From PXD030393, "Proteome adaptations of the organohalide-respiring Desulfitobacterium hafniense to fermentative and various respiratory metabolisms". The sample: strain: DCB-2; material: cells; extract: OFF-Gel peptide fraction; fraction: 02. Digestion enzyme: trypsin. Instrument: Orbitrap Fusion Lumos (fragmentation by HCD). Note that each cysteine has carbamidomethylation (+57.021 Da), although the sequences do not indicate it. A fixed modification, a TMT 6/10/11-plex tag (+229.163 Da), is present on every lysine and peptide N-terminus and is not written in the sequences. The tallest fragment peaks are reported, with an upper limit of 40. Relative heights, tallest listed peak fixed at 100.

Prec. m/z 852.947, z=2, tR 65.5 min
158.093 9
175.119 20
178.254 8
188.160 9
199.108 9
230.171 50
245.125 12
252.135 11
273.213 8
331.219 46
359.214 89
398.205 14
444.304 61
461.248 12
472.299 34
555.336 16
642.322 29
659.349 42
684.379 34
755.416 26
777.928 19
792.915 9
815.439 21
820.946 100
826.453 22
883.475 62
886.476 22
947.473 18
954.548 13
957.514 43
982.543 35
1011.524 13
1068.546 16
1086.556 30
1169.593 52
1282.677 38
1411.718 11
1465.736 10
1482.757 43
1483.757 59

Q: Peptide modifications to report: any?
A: Yes, it carries oxidation on M3.

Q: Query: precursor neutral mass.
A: 1703.879 Da; that is (m/z − 1.00728) times 2.

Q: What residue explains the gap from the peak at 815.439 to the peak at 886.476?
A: The gap comes to 71.037. The residue that fits is alanine (A), residue mass 71.037.

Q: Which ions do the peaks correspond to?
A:
158.093 y1-NH3
175.119 y1
199.108 PT internal
230.171 cleaved tag
245.125 y2-NH3
331.219 a1
359.214 b1
398.205 PTAQ internal
444.304 a2
461.248 y4
472.299 b2
555.336 b3-CH4SO
642.322 y6-NH3
659.349 y6
684.379 b4-CH4SO
755.416 b5-CH4SO
815.439 y8
820.946 p-CH4SO 2+
826.453 b6-CH4SO
883.475 b7-CH4SO
886.476 y9
947.473 b7
957.514 y10
982.543 b8-CH4SO
1068.546 y11-H2O
1086.556 y11
1169.593 y12-CH4SO
1282.677 y13-CH4SO

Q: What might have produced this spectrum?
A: EIM[+15.9949]EAAGVPTAQSR (prob. 99%)